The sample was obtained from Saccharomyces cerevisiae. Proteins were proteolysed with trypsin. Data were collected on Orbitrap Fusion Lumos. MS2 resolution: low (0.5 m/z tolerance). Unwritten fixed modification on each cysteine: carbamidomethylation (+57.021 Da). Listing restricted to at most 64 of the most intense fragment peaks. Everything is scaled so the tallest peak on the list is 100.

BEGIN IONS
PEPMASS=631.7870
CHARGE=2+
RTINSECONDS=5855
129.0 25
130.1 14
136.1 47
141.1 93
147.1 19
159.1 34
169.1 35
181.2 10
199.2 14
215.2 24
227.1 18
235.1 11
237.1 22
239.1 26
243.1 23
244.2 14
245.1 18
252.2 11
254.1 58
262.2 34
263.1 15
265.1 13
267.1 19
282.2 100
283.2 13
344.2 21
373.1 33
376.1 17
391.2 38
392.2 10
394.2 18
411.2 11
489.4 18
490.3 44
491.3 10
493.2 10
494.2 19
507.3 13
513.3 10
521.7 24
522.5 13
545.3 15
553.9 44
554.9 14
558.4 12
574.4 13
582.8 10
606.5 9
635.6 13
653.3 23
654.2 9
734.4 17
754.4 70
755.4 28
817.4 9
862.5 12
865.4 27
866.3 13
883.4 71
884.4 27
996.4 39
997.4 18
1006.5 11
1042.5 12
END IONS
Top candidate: S[Phospho]VLETYVEDK - confident, 99%
Modifications: phosphorylation on S1
Cleavages seen: 8 of 9
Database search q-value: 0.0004
Taxon: Saccharomyces cerevisiae
Order taken from the database: S1-V2
Fragment annotation:
- y(1)-H2O, 129.0
- Imm-Y, 136.1
- y(1), 147.1
- b(2)-H3PO4, 169.1
- a(2), 239.1
- y(2)-NH3, 245.1
- y(2), 262.2
- b(2), 267.1
- b(3)-H3PO4, 282.2
- y(3), 391.2
- y(3) iso1, 392.2
- b(4)-H3PO4, 411.2
- y(4), 490.3
- y(4) iso1, 491.3
- prec-H3PO4²⁺, 582.8
- y(5), 653.3
- y(5) iso1, 654.2
- y(6), 754.4
- y(6) iso1, 755.4
- y(7)-H2O, 865.4
- y(7)-H2O iso1, 866.3
- y(7), 883.4
- y(7) iso1, 884.4
- y(8), 996.4
- y(8) iso1, 997.4